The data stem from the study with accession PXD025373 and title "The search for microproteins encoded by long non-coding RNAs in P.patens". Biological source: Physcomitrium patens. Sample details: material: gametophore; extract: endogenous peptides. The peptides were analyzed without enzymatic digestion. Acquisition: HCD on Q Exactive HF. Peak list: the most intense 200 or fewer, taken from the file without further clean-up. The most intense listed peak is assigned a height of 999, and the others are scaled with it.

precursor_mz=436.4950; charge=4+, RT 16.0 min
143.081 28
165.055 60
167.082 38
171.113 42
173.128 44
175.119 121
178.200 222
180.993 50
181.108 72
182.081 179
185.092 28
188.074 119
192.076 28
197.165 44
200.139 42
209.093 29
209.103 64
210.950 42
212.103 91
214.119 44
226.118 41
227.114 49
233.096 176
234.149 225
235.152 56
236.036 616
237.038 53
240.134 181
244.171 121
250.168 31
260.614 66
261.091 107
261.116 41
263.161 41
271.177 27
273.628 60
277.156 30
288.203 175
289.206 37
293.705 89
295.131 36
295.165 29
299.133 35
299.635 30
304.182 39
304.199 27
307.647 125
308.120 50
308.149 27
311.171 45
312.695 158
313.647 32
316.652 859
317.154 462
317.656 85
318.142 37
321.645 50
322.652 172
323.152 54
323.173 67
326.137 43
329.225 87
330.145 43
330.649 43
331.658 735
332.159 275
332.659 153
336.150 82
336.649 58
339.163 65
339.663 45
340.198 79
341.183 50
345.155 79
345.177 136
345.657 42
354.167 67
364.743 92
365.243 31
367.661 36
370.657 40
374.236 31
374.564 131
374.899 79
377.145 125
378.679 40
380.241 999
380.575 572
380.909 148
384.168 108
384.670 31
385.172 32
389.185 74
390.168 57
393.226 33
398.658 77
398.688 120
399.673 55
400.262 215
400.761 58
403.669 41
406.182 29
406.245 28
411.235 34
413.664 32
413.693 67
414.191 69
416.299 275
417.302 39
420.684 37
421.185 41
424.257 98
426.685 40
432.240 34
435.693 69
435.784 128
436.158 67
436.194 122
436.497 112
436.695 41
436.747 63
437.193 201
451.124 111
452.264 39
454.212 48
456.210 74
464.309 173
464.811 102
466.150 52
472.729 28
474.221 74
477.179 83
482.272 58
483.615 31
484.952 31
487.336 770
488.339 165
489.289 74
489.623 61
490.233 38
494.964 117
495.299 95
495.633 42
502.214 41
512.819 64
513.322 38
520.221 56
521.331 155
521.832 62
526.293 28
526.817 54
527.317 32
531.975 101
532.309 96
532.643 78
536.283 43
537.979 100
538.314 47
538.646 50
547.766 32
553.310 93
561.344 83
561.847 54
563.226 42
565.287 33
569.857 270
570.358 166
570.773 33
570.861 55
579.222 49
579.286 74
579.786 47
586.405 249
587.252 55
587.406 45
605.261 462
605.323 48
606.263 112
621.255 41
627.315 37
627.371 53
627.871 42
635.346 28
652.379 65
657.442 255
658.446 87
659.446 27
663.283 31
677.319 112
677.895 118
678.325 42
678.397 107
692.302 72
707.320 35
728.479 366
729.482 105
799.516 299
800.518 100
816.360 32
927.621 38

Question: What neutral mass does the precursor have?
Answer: 1741.951 Da, obtained as 4 × (m/z − 1.00728).

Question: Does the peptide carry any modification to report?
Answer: Negative.

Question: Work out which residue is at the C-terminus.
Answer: R, arginine.

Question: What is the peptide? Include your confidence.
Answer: MEKTDPNKAAAVAKLR
Conf.: 99%
Close rivals: none

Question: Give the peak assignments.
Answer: 143.081 -> int AA; 171.113 -> int AV; 175.119 -> y1; 200.139 -> y3-NH3(2+); 212.103 -> int PN; 214.119 -> int AAA; 233.096 -> a2; 244.171 -> y4(2+); 261.091 -> b2; 271.177 -> y2-NH3; 288.203 -> y2; 289.206 -> y2 13C; 293.705 -> y5(2+); 329.225 -> y6(2+); 340.198 -> int PNK; 345.177 -> int KTD; 364.743 -> y7(2+); 365.243 -> y7(2+) 13C; 380.241 -> y11(3+); 380.575 -> y11(3+) 13C; 380.909 -> y11(3+) 13C2; 389.185 -> b3; 399.673 -> b7-H2O(2+); 400.262 -> y8(2+); 400.761 -> y8(2+) 13C; 411.235 -> int PNKA; 416.299 -> y3; 417.302 -> y3 13C; 432.240 -> p-NH3(4+); 436.497 -> p(4+); 436.747 -> p(4+) 13C; 452.264 -> y13(3+); 464.309 -> y9(2+); 464.811 -> y9(2+) 13C; 472.729 -> b8(2+); 474.221 -> int EKTD; 482.272 -> int PNKAA; 487.336 -> y4; 488.339 -> y4 13C; 490.233 -> b4; 494.964 -> y14(3+); 495.299 -> y14(3+) 13C; 495.633 -> y14(3+) 13C2; 512.819 -> y10-NH3(2+); 513.322 -> y10-NH3(2+) 13C; 521.331 -> y10(2+); 521.832 -> y10(2+) 13C; 537.979 -> y15(3+); 538.314 -> y15(3+) 13C; 538.646 -> y15(3+) 13C2; 553.310 -> int PNKAAA; 561.344 -> y11-NH3(2+); 561.847 -> y11-NH3(2+) 13C; 569.857 -> y11(2+); 570.358 -> y11(2+) 13C; 570.773 -> b11-NH3(2+); 570.861 -> y11(2+) 13C2; 579.286 -> b11(2+); 579.786 -> b11(2+) 13C; 586.405 -> y5; 587.252 -> b5-H2O; 587.406 -> y5 13C; 605.261 -> b5; 606.263 -> b5 13C; 627.371 -> y12(2+); 627.871 -> y12(2+) 13C; 657.442 -> y6; 658.446 -> y6 13C; 659.446 -> y6 13C2; 677.895 -> y13(2+); 678.397 -> y13(2+) 13C; 728.479 -> y7; 729.482 -> y7 13C; 799.516 -> y8; 800.518 -> y8 13C; 816.360 -> b7